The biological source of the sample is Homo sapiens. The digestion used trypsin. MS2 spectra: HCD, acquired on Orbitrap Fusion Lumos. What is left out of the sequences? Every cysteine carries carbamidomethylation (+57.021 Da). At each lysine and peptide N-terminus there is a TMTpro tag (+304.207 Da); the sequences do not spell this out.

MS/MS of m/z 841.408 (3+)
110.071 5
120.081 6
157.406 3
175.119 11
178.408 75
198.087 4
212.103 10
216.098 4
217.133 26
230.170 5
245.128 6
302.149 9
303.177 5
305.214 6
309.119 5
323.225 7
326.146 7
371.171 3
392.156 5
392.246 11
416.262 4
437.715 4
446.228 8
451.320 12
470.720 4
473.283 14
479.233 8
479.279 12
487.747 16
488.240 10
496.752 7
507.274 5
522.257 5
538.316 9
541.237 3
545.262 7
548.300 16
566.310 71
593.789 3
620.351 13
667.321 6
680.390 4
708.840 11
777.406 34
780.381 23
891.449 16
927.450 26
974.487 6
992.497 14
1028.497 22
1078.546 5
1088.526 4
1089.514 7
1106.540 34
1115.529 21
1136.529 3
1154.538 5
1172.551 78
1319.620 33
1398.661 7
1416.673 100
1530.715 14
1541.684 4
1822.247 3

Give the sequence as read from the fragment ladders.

Precursor m/z 841.408, charge 3+, neutral mass 2521.202 Da.

Reading from the C-terminal end, the y series starts at water plus a proton (19.018):
y1 175.119: +156.101 = R
y2 303.177: +128.058 = Q
y3 416.262: +113.085 = L/I
y4 473.283: +57.021 = G
y5 620.351: +147.068 = F
y6 780.381: +160.030 = C(+57.02)
y7 927.450: +147.069 = F
y8 1028.497: +101.047 = T
y9 1115.529: +87.032 = S
y10 1172.551: +57.022 = G
y11 1319.620: +147.069 = F
y12 1416.673: +97.053 = P
y13 1530.715: +114.042 = N
How far from the last y ion to MH+? 991.49 = a gap, not read here

b fragments, read from the N-terminus, starting with one proton (1.007):
b1 392.246: +391.239 = S with the terminal +304.21
b2 479.279: +87.033 = S
b3 566.310: +87.031 = S
b5 777.406: +211.096 = tentatively N + P, order unknown
b6 891.449: +114.043 = N
b7 992.497: +101.048 = T
b8 1106.540: +114.043 = N

That gives SSS<gap 211.096>NTNPFGSTFCFGLQR; these steps do not settle the rest. L = Leu or Ile.

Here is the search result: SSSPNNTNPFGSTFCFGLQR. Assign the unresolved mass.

211.096: PN, 211.096 by calculation
The peptide's calculated mass is 2521.198 Da.

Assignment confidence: 0.99
Annotated peaks:
* 175.119 = y1
* 303.177 = y2
* 416.262 = y3
* 473.283 = y4
* 620.351 = y5
* 780.381 = y6
* 927.450 = y7
* 1028.497 = y8
* 1115.529 = y9
* 1172.551 = y10
* 1319.620 = y11
* 1416.673 = y12
* 708.840 = y12 2+
* 1530.715 = y13
* 392.246 = b1
* 479.279 = b2
* 566.310 = b3
* 777.406 = b5
* 891.449 = b6
* 992.497 = b7
* 1106.540 = b8
* 1154.538 = y10-H2O
* 1398.661 = y12-H2O
* 548.300 = b3-H2O
* 974.487 = b7-H2O
* 1088.526 = b8-H2O
* 1089.514 = b8-NH3
* 538.316 = a3
* 1078.546 = a8
* 198.087 = int NT-H2O
* 212.103 = int PN
* 216.098 = int NT
* 217.133 = int PF-CO
* 245.128 = int PF
* 302.149 = int PFG
* 326.146 = int PNN
* 541.237 = int PNNTN
* 120.081 = imm F
* 305.214 = whole tag